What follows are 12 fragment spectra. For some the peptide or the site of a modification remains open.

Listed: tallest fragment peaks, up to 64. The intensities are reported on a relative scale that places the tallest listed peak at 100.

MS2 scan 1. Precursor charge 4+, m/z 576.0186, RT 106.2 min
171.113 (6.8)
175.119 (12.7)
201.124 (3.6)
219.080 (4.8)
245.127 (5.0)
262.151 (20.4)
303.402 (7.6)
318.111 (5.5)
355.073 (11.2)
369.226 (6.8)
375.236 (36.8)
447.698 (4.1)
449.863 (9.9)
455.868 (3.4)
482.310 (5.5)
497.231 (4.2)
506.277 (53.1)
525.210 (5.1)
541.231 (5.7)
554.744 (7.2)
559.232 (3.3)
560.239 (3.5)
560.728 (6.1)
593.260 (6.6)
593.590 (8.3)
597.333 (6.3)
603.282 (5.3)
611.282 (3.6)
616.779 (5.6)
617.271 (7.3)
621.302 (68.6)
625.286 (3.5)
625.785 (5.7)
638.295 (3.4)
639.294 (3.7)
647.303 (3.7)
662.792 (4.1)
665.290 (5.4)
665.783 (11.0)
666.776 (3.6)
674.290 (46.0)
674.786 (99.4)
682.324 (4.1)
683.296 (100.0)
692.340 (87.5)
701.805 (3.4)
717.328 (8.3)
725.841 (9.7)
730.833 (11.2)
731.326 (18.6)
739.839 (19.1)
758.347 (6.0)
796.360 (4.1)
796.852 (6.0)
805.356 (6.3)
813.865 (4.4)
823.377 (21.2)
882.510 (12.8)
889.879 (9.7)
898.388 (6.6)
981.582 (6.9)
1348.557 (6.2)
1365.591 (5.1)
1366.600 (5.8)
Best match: QEDVSVQLEALDIMADMLSR + a calcium ion in place of two protons (+37.947 Da) (site open), 90%
Identified fragments: {"175.119": "y1", "245.127": "y2-17", "262.151": "y2", "318.111": "internal-MAD", "375.236": "y3", "506.277": "y4", "541.231": "b5-18", "559.232": "b5", "621.302": "y5", "692.340": "y6", "701.805": "y12^2+", "758.347": "y13^2+", "813.865": "y14-17^2+", "823.377": "y7", "1348.557": "b12-17", "1365.591": "b12", "1366.600": "b12 iso1"}

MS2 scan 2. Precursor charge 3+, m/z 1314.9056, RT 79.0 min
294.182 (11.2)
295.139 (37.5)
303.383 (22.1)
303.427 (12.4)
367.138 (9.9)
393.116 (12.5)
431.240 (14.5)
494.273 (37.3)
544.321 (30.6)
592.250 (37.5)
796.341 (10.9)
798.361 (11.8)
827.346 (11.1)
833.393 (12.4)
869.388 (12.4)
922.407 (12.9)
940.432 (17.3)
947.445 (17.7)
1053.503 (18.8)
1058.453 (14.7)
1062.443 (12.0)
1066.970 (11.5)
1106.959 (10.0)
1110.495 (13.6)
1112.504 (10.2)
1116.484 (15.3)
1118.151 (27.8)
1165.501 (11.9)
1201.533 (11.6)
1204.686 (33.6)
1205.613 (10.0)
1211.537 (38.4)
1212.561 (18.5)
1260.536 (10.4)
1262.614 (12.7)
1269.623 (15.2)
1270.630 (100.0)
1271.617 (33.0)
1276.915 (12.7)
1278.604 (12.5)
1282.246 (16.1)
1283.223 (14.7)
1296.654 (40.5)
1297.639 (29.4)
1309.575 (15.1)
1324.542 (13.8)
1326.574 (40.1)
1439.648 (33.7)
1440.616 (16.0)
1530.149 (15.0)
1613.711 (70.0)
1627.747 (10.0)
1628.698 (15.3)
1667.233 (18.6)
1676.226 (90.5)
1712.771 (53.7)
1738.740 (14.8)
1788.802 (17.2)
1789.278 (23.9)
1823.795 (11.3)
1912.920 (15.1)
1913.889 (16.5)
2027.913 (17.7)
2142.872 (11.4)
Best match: AKS(ph)PQPPVEEEDEHFDDTVVC(pam)LDTYNC(pam)DLHFK, 95%
Identified fragments: {"294.182": "y2", "367.138": "b3", "393.116": "internal-S(ph)PQ", "431.240": "y3", "494.273": "b5-98", "544.321": "y4", "592.250": "b5", "798.361": "y12-18^2+", "827.346": "b14^2+", "833.393": "y6", "947.445": "y7", "1066.970": "b19-98^2+", "1106.959": "b19-18^2+", "1110.495": "y8", "1165.501": "b20^2+", "1211.537": "y9", "1282.246": "precursor-98^3+", "1309.575": "y10-17", "1326.574": "y10", "1439.648": "y11", "1613.711": "y12", "1667.233": "y27-18^2+", "1676.226": "y27^2+", "1712.771": "y13", "1788.802": "y29^2+", "1912.920": "y15", "2027.913": "y16"}

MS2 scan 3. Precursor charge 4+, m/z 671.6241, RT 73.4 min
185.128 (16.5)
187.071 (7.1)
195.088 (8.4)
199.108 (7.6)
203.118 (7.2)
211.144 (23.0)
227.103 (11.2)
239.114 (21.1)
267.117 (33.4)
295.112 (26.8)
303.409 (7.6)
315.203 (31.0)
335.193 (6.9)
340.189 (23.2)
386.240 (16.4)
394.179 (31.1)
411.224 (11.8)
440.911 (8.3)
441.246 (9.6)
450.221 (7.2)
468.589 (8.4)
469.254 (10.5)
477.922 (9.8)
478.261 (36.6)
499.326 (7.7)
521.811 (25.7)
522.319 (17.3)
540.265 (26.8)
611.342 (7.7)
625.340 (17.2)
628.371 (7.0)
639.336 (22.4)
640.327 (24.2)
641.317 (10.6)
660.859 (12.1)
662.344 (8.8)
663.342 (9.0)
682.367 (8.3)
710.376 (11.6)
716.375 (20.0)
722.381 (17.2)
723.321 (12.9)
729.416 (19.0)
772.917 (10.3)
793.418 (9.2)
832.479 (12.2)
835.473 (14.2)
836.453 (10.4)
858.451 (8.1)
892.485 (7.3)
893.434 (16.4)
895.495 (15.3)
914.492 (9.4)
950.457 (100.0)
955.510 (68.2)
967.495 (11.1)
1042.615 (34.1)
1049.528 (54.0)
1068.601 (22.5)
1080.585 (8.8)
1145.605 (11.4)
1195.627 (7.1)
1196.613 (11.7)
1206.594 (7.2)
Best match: no peptide assigned

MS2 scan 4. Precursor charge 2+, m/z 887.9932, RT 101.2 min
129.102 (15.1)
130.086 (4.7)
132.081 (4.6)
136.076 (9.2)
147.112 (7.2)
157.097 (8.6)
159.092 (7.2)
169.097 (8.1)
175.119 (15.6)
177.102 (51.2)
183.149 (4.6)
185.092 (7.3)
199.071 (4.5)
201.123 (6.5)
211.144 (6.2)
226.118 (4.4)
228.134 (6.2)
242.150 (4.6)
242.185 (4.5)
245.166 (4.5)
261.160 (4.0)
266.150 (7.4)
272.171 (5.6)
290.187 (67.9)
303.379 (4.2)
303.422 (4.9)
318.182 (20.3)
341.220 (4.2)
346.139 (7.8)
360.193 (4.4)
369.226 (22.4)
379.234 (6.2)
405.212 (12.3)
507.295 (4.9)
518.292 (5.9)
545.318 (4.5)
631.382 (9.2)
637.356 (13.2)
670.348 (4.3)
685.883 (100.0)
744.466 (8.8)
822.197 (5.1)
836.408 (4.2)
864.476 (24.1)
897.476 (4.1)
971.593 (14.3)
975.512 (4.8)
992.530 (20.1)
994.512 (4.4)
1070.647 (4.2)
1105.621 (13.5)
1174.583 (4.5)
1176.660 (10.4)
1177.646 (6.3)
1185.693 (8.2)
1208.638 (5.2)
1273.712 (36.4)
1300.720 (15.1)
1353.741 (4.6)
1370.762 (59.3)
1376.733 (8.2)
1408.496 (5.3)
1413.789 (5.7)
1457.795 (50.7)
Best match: (cam)-FLSPPALQGYVAWLR, 70% or something else, 30%
Identified fragments: {"136.076": "immonium Y", "157.097": "internal-SP-28", "159.092": "immonium W", "169.097": "internal-PA", "175.119": "y1", "177.102": "a1", "185.092": "internal-SP", "201.123": "internal-LS", "242.150": "internal-LQ", "266.150": "internal-PPA", "290.187": "a2", "318.182": "b2", "379.234": "internal-PPAL", "405.212": "b3", "507.295": "internal-PPALQ", "545.318": "y4", "637.356": "y11^2+", "670.348": "b6", "685.883": "y12^2+", "864.476": "y7", "975.512": "y8-17", "992.530": "y8", "1105.621": "y9", "1176.660": "y10", "1273.712": "y11", "1353.741": "y12-17", "1370.762": "y12", "1457.795": "y13"}

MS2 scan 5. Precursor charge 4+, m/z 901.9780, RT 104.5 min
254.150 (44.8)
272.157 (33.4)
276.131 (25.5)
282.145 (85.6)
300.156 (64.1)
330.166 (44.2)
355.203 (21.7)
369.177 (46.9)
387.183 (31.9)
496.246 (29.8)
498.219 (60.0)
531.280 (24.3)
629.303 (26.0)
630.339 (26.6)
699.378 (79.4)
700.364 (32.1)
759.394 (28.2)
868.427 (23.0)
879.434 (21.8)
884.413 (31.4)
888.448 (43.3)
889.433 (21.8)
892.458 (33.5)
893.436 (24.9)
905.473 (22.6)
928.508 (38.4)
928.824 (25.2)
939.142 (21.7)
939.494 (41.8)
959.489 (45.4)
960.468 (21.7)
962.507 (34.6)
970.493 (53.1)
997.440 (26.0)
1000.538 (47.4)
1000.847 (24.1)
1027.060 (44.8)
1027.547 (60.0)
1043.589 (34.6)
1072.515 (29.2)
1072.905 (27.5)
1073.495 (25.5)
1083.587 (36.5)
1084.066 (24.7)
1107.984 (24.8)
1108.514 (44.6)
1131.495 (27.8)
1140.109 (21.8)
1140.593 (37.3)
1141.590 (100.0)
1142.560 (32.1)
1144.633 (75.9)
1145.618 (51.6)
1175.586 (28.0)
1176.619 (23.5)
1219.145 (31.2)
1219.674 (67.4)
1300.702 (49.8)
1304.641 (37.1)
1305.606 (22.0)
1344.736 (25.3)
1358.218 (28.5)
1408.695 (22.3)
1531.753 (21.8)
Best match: MASVSELACIYSALILHDDEVTVTEDKINALIK, 70% or something else, 30%
Identified fragments: {"939.494": "y25^3+", "959.489": "b18^2+", "970.493": "y17^2+", "1027.060": "y18^2+", "1043.589": "y9", "1072.515": "b20-18^2+", "1072.905": "y29^3+", "1083.587": "y19^2+", "1140.109": "y20^2+", "1219.145": "y22^2+", "1300.702": "y23^2+"}

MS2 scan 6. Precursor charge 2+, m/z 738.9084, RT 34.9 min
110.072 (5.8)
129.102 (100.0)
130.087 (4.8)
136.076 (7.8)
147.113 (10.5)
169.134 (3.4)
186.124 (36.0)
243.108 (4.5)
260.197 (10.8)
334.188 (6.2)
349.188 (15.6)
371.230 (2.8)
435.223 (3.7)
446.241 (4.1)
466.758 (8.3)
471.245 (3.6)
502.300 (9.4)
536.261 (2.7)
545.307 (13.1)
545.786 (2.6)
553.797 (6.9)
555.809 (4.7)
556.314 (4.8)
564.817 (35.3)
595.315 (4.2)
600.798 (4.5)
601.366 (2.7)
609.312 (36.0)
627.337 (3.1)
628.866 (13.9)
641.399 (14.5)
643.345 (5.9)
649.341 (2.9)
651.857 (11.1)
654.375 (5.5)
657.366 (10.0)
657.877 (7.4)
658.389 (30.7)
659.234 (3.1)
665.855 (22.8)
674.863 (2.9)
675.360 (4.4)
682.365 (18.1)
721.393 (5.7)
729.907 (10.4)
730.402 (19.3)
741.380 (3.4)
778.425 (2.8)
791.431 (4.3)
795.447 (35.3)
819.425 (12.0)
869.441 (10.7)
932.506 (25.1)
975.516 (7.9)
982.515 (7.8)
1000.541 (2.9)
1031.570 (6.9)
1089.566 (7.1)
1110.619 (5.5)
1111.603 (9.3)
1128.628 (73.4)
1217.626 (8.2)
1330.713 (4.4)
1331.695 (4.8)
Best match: YGKPVHHGVNQLK, 99%
Identified fragments: {"110.072": "immonium H", "129.102": "y1-18", "130.087": "y1-17", "136.076": "immonium Y", "147.113": "y1", "186.124": "internal-GK", "243.108": "internal-NQ", "260.197": "y2", "334.188": "internal-PVH", "349.188": "b3", "371.230": "y3-17", "446.241": "b4", "466.758": "y8^2+", "471.245": "internal-PVHH", "502.300": "y4", "545.307": "b5", "564.817": "y10^2+", "600.798": "b11-17^2+", "601.366": "y5", "609.312": "b11^2+", "627.337": "internal-PVHHGV", "628.866": "y11^2+", "654.375": "a6", "658.389": "y6", "665.855": "b12^2+", "682.365": "b6", "729.907": "precursor-18^2+", "730.402": "precursor-17^2+", "778.425": "y7-17", "791.431": "a7", "795.447": "y7", "819.425": "b7", "932.506": "y8", "975.516": "b9", "1031.570": "y9", "1089.566": "b10", "1111.603": "y10-17", "1128.628": "y10", "1217.626": "b11", "1330.713": "b12"}

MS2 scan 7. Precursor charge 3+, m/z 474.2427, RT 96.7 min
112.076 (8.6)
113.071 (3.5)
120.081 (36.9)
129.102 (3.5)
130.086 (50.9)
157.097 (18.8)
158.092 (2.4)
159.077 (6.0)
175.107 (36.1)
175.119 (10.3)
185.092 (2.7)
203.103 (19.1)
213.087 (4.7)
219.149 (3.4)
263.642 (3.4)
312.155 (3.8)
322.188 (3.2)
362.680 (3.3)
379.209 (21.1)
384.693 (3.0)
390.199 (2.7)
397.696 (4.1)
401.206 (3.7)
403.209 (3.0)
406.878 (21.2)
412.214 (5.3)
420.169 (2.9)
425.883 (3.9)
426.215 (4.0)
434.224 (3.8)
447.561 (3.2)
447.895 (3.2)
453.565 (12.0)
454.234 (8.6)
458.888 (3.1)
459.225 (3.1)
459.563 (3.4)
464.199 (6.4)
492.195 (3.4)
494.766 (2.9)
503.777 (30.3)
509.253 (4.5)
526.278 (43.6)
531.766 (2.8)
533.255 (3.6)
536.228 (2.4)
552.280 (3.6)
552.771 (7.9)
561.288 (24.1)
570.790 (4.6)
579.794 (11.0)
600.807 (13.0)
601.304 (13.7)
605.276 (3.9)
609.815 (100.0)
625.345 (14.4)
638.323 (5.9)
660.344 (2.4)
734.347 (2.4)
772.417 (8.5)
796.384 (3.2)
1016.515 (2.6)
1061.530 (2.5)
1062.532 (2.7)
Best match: TTPDVIFVFGFR and a sodium ion in place of a proton (+21.982 Da), position not fixed by the fragments, 90%
Identified fragments: {"120.081": "immonium F", "158.092": "y1-17", "175.107": "a2", "175.119": "y1", "185.092": "b2-18", "203.103": "b2", "263.642": "y4^2+", "322.188": "y2", "379.209": "y3", "406.878": "y10^3+", "509.253": "y4-17", "526.278": "y4", "536.228": "b5", "552.280": "y9-18^2+", "552.771": "y9-17^2+", "561.288": "y9^2+", "600.807": "y10-18^2+", "601.304": "y10-17^2+", "609.815": "y10^2+", "625.345": "y5", "660.344": "y11^2+", "772.417": "y6", "796.384": "b7"}

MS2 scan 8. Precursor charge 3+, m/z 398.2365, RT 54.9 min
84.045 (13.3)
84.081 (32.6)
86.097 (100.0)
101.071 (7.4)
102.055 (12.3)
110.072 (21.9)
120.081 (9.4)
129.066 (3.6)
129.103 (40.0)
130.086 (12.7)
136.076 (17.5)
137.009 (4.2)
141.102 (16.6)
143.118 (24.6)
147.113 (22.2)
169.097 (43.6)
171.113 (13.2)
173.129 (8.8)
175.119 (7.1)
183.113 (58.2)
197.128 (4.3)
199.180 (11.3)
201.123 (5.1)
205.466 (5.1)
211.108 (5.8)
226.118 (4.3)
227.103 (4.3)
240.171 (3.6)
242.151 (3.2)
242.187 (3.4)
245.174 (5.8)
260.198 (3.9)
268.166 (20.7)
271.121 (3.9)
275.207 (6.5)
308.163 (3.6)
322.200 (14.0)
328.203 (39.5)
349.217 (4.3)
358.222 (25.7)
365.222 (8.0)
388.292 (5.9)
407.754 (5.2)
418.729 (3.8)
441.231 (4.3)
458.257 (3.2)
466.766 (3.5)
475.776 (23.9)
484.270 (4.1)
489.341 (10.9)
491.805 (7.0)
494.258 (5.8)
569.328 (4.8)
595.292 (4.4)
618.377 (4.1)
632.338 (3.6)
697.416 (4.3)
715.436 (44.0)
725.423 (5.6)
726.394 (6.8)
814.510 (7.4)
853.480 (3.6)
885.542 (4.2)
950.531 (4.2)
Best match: (pyro)-EVPAVPETLKK, 70% or something else, 30%
Identified fragments: {"84.045": "a1", "84.081": "immonium K-17", "86.097": "immonium L/I", "102.055": "immonium E", "129.103": "y1-18", "130.086": "y1-17", "141.102": "internal-PA-28", "143.118": "internal-AV-28", "147.113": "y1", "169.097": "internal-PA", "171.113": "internal-AV", "183.113": "a2", "197.128": "internal-VP", "211.108": "b2", "227.103": "internal-PE", "242.187": "internal-LK", "245.174": "y4^2+", "268.166": "internal-VPA", "275.207": "y2", "308.163": "b3", "328.203": "y9^3+", "349.217": "y6-18^2+", "358.222": "y6^2+", "365.222": "internal-PAVP", "388.292": "y3", "407.754": "y7^2+", "489.341": "y4", "491.805": "y9^2+", "494.258": "internal-PAVPE", "569.328": "internal-PETLK", "618.377": "y5", "697.416": "y6-18", "715.436": "y6", "814.510": "y7", "885.542": "y8"}

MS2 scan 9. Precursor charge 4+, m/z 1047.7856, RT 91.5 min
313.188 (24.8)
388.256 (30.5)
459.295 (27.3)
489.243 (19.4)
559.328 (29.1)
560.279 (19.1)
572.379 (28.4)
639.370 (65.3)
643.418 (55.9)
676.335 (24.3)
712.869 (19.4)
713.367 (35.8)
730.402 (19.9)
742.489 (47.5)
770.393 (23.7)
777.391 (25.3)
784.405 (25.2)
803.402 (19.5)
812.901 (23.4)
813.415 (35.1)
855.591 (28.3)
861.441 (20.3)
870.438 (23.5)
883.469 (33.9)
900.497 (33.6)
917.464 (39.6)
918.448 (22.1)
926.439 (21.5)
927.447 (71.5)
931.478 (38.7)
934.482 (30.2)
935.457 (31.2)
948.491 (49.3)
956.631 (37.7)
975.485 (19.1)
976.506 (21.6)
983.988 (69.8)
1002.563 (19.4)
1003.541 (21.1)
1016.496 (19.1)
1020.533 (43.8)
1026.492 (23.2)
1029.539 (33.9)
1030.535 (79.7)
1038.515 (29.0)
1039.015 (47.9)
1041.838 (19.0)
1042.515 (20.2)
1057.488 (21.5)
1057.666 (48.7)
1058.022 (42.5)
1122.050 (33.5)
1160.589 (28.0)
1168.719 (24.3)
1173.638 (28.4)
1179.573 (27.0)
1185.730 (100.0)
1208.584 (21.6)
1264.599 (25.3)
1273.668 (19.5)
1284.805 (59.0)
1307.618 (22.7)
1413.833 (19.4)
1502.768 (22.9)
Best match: none found

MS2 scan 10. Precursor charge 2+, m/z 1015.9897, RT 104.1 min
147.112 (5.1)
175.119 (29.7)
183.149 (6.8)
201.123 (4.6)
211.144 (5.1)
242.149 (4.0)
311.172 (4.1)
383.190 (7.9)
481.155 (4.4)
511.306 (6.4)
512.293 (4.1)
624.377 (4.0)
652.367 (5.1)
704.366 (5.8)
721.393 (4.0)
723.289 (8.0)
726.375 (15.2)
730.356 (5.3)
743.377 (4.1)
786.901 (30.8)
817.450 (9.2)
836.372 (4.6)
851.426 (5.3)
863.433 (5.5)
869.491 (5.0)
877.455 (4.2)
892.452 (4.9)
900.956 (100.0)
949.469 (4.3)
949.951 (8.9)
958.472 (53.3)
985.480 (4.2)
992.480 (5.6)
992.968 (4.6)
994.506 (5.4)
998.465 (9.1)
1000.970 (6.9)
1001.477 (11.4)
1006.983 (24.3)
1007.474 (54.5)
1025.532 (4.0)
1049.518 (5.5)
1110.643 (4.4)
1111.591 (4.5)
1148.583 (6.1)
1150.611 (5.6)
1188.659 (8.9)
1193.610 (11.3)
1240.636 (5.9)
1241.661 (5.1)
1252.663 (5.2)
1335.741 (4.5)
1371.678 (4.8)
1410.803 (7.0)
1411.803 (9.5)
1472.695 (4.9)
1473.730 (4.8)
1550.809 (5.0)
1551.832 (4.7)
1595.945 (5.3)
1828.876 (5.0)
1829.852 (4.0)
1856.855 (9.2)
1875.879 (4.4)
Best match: DDVESQFPAWISQFLAR with a sodium ion in place of a proton (+21.982 Da); the site is not settled, 90%
Identified fragments: {"175.119": "y1", "201.123": "internal-IS", "481.155": "b4", "704.366": "y6-17", "721.393": "y6", "817.450": "y7-17", "851.426": "y14^2+", "892.452": "y15-17^2+", "900.956": "y15^2+", "949.469": "y16-18^2+", "949.951": "y16-17^2+", "958.472": "y16^2+", "1006.983": "precursor-18^2+", "1007.474": "precursor-17^2+", "1188.659": "y10", "1335.741": "y11", "1550.809": "y13", "1856.855": "b16"}

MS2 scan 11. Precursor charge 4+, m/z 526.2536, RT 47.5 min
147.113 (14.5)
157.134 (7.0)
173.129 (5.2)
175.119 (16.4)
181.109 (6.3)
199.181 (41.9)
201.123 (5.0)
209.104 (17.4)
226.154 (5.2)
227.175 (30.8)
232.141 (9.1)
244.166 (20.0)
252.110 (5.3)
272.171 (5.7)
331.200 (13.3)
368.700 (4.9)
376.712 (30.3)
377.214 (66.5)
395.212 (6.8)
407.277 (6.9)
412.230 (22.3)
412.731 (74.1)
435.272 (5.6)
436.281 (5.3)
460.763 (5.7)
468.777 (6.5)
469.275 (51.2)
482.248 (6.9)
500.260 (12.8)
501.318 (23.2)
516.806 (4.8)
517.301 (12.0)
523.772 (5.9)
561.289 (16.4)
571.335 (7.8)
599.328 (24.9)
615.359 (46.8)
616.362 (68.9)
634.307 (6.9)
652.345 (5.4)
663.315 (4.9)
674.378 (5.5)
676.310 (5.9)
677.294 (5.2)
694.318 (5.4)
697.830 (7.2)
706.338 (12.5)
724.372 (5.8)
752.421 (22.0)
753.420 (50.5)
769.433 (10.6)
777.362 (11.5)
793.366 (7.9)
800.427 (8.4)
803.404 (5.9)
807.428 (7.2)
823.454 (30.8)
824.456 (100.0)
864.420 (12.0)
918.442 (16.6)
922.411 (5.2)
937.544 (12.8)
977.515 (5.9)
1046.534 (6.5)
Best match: GGSGSHNW(ox)GTVKDELTESPK, 35% or something else, 65%
Identified fragments: {"147.113": "y1", "226.154": "y2-18", "244.166": "y2", "331.200": "y3", "523.772": "y9^2+", "561.289": "y5", "634.307": "y17^3+", "652.345": "y12^2+", "663.315": "y18^3+", "674.378": "y6", "918.442": "y8", "1046.534": "y9"}

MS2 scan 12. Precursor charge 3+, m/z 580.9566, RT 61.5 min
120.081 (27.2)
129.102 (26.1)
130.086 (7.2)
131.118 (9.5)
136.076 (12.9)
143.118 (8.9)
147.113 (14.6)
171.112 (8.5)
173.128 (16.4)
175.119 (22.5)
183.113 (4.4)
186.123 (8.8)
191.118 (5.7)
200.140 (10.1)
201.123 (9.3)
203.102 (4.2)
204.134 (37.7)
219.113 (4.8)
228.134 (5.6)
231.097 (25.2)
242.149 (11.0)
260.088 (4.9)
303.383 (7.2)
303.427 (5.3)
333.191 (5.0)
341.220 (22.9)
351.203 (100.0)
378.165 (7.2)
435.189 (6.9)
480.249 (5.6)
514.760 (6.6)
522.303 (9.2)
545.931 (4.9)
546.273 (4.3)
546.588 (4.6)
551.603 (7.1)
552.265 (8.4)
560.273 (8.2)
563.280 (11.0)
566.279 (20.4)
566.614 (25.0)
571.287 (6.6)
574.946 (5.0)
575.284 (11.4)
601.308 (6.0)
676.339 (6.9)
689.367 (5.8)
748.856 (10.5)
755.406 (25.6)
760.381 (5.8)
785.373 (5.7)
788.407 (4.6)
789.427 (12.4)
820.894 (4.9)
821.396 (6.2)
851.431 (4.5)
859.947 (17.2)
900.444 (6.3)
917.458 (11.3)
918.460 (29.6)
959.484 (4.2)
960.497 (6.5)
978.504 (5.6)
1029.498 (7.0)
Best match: EQFNEFRDLNKDGK as its M+1 isotope, 25% or NLDIERPTYTNLNR plus a sodium ion in place of a proton (+21.982 Da), site not determined, 20% or something else, 55%
Another sequence also explains some of the peaks.
Identified fragments (top candidate): {"120.081": "immonium F", "129.102": "y1-18", "130.086": "y1-17", "147.113": "y1", "186.123": "y2-18", "204.134": "y2", "574.946": "precursor-17^3+", "575.284": "precursor-17^3+ iso1"}

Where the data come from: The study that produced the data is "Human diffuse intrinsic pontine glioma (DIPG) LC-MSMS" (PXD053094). Organism of origin: Homo sapiens. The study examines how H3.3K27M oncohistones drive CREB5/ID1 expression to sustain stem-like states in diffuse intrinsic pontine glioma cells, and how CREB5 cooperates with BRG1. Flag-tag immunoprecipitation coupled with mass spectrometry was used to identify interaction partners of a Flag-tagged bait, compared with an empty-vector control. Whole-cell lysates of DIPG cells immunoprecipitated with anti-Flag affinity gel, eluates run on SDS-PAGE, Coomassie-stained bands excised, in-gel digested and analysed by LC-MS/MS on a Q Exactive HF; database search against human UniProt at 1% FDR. Sample details: material: anti-Flag immunoprecipitate from whole-cell lysate; extract: Flag affinity pull-down, SDS-PAGE gel bands. Enzymatic digestion was performed using trypsin. The fragmentation method was HCD, and the measurements were made on Q Exactive HF.